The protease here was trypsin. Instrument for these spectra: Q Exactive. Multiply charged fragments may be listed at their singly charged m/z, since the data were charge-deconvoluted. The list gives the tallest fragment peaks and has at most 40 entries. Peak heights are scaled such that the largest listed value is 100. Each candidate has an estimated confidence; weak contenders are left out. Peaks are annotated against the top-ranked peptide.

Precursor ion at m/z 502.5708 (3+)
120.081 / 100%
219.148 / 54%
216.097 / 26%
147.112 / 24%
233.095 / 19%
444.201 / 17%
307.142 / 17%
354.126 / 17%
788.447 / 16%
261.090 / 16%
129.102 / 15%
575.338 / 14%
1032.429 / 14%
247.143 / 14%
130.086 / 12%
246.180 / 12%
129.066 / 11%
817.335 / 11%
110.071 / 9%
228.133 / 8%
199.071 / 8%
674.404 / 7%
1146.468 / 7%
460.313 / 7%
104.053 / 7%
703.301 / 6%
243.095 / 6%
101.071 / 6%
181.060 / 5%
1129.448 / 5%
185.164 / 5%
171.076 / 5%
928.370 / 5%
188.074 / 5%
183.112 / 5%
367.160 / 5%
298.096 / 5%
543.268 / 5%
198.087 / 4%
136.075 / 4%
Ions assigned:
- y(1), 147.112
- y(2), 307.142
- y(3), 444.201
- y(4), 543.268
- y(5), 703.301
- y(6), 817.335
- y(8), 1032.429
- y(9), 1146.468
- b(2), 247.143
- y(1)-H2O, 129.102
- y(1)-NH3, 130.086
- y(7)-NH3, 928.370
- y(9)-NH3, 1129.448
- a(2), 219.148
- internal SQ-H2O, 198.087
- internal SQ, 216.097
- internal IN, 228.133
- internal HC(+57.02), 298.096
- Imm-Q, 101.071
- Imm-H, 110.071
- Imm-F, 120.081
Proposed peptide: FVINSQNC(+57.02)VHC(+57.02)K
ID confidence: firm
Elemental formula: C63H100N20O19S2
Monoisotopic mass: 1504.6915 Da
Mass error: -0.6 ppm
Explained intensity: 68%
Residues the ladder does not order: F1-V2, S5-Q6